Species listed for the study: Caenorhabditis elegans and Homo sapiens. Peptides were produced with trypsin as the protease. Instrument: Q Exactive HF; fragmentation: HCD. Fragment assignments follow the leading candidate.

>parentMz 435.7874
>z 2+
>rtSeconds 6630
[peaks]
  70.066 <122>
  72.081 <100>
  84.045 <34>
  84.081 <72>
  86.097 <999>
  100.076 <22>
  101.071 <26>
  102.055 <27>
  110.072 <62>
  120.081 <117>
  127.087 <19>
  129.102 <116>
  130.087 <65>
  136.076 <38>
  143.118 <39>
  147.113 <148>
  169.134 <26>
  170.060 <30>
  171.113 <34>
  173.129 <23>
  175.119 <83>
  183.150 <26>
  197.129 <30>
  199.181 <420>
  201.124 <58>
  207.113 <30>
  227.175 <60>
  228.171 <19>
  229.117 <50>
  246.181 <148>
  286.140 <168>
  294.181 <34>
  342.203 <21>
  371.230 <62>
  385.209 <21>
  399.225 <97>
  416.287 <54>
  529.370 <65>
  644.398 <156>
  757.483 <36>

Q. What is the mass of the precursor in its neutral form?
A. 869.560 Da = 2 × (m/z − 1.00728).

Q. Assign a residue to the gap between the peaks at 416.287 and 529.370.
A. Between the peaks lies a gap of 113.083, matching leucine or isoleucine (L/I), for which the residue mass is 113.084.

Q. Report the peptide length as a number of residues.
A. It has 8 residues.

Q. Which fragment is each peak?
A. 72.081 [V immonium] | 84.081 [K-NH3 immonium] | 86.097 [L/I immonium] | 129.102 [y1-H2O] | 130.087 [y1-NH3] | 143.118 [int IG-CO] | 147.113 [y1] | 171.113 [int IG] | 199.181 [a2] | 201.124 [int ID-CO] | 227.175 [b2] | 228.171 [y2-H2O] | 229.117 [int ID] | 246.181 [y2] | 286.140 [int DIG] | 342.203 [b3] | 399.225 [int IDIG] | 416.287 [y4] | 529.370 [y5] | 644.398 [y6] | 757.483 [y7]

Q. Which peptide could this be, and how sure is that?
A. LIDIGIVK
How sure: 99%

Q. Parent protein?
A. Nuclear pore complex protein Nup98-Nup96 (npp-10, G5EEH9, Caenorhabditis elegans), residues 1096 to 1103.

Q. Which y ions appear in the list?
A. y1, y2, y4, y5, y6 and y7.

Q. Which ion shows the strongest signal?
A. The ion observed at m/z 86.097 is L/I immonium. It represents the immonium ion of leucine or isoleucine.